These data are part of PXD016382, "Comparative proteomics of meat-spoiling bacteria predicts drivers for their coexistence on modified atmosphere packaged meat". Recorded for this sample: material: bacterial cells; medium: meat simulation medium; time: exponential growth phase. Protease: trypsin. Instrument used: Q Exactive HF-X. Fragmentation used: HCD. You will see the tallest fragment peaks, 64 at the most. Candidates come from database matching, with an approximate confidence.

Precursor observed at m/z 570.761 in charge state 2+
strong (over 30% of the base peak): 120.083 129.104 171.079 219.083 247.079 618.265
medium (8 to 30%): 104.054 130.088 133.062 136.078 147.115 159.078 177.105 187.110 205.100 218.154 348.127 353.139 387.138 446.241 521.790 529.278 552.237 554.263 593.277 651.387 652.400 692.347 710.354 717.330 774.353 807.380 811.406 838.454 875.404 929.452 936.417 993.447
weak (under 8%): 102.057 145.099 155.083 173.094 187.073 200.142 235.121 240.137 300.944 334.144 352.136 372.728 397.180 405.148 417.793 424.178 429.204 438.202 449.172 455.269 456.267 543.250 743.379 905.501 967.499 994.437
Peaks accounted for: 147.12 is y1 +K; 218.15 is y2 +A; 446.24 is y4 +NN; 593.28 is y5 +M(+15.99); 692.35 is y6 +V; 807.38 is y7 +D; 936.42 is y8 +E; 993.45 is y9 +G; 205.10 is b2 +FG; 334.14 is b3 +E; 449.17 is b4 +D; 129.10 is y1-H2O; 130.09 is y1-NH3; 200.14 is y2-H2O; 529.28 is y5-CH4SO; 743.38 is y7-CH4SO; 177.11 is a2; 102.06 is immonium E; 104.05 is immonium M; 120.08 is immonium F
Putative IDs:
- FGEDVM(+15.99)NNAK (confidence 99%)
Chemical formula: C47H73N13O18S
Calculated monoisotopic mass: 1139.4917 Da
Explained intensity: 41%
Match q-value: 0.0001
Taxon: Carnobacterium maltaromaticum
Measured neutral mass: 1139.507 Da